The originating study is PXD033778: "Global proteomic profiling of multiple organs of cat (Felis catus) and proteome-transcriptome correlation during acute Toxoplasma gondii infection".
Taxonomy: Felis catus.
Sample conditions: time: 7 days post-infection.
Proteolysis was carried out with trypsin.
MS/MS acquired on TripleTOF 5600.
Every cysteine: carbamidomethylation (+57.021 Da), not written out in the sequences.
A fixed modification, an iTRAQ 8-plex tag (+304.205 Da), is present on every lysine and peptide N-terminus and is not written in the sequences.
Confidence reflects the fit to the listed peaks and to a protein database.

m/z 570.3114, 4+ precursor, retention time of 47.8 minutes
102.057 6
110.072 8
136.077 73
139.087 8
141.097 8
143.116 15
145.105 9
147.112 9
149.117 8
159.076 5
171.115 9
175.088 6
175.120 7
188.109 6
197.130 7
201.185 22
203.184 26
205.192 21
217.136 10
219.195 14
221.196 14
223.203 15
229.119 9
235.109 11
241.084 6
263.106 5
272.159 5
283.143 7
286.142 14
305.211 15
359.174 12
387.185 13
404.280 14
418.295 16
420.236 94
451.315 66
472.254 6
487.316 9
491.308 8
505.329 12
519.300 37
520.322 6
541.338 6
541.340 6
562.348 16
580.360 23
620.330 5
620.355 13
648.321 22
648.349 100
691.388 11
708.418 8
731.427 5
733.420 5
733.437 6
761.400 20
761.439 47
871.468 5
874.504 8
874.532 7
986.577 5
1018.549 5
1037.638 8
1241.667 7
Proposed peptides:
* DVELLTGLDFYQEK (prob. 99%)
PTMs: only the fixed ones | Monoisotopic mass: 2277.2354 Da | Explained intensity: 56% | Cleavages seen: 10 of 13 | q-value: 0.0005 | Source protein: Ectonucleotide pyrophosphatase/phosphodiesterase family member 3 (ENPP3, A0ABI7XG65) | Position in protein: 840-853 | Taxon: Felis catus | Measured neutral mass: 2277.216 Da
What each peak is:
- b(3), 648.349
- b(1), 420.236
- immonium Y, 136.077
- y(1), 451.315
- b(4), 761.439
- b(2), 519.300
- y(2), 580.360
- y(2)-18, 562.348
- tag ion, 305.211
- internal TGLD, 387.185
- a(3), 620.355
- y(3)-17, 691.388
- internal VE, 229.119
- a(2), 491.308
- y(3), 708.418
- b(5), 874.532
- a(4), 733.437
- internal LTG, 272.159
- y(4), 871.468
- internal TG, 159.076
- y(5), 1018.549